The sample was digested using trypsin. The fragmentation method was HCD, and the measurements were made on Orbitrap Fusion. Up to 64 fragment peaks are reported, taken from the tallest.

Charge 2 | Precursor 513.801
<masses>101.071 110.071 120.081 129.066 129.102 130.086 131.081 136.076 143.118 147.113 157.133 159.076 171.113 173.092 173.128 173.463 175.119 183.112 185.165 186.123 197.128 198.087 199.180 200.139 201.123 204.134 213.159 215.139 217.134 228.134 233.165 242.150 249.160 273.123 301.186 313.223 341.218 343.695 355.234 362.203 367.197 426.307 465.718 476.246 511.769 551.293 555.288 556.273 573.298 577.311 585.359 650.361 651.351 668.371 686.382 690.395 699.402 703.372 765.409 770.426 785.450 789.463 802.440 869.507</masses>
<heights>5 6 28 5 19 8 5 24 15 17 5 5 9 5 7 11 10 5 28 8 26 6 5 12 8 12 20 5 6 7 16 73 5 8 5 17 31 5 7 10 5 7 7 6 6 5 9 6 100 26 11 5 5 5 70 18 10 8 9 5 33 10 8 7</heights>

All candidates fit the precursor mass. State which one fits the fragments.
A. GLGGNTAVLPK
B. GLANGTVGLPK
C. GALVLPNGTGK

Choice C, GALVLPNGTGK. Looking at matched b and y ions, we get 3 for A, 4 for B and 11 for C.

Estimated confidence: almost certain
Matched peaks: y1 = 147.113, y2 = 204.134, y4 = 362.203, y5 = 476.246, y6 = 573.298, y7 = 686.382, y7++ = 343.695, y8 = 785.450, b2 = 129.066, b3 = 242.150, b4 = 341.218, y1-H2O = 129.102, y1-NH3 = 130.086, y2-H2O = 186.123, y6-H2O = 555.288, y6-NH3 = 556.273, y7-H2O = 668.371, a2 = 101.071, a4 = 313.223, int GT-CO = 131.081, int GT = 159.076, int LV-CO = 185.165, int LV = 213.159